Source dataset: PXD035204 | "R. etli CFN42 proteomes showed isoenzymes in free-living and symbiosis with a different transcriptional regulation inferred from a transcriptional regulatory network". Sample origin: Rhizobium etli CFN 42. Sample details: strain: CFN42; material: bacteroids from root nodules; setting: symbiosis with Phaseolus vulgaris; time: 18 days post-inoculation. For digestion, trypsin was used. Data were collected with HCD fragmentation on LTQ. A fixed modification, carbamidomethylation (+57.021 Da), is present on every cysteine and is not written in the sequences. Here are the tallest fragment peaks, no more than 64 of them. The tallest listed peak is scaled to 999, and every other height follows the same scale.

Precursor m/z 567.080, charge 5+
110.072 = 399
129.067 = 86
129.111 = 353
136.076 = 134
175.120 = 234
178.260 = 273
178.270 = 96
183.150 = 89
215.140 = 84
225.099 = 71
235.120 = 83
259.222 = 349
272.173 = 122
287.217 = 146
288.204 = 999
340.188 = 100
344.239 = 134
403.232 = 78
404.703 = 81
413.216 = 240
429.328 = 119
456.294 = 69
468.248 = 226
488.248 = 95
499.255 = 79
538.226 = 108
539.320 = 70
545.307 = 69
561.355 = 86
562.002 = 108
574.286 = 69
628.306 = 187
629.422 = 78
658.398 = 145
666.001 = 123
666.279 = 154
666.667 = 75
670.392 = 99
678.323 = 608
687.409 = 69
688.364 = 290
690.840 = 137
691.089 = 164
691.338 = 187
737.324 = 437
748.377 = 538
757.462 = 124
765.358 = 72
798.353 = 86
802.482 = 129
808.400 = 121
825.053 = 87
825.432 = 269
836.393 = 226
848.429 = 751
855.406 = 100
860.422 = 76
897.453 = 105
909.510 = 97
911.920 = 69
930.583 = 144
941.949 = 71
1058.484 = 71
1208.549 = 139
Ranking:
1. AGADHVDAVLYSHPHADHIHGIDDLR | fairly high, 90%
PTMs: none | Backbone bonds with an ion: 11 of 25 | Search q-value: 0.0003 | Protein match: Probable metal-dependent hydrolase protein (RHE_CH02155, Q2K898) | Residues whose order the peaks leave open: A1-G2, A3-A8, S12-H13, P14-I19, G21-D23
Peak labels:
110.072 → H immonium
129.067 → b2
136.076 → Y immonium
175.120 → y1
225.099 → SH internal
235.120 → HP internal
288.204 → y2
403.232 → y3
404.703 → y7-NH3++
413.216 → y7++
499.255 → y13+++
628.306 → y16+++
666.001 → y17+++
688.364 → y6
690.840 → y12-H2O++
691.338 → y12-NH3++
737.324 → b8
748.377 → y13++
808.400 → y7-NH3
825.432 → y7
836.393 → b9
860.422 → y15++
941.949 → y16++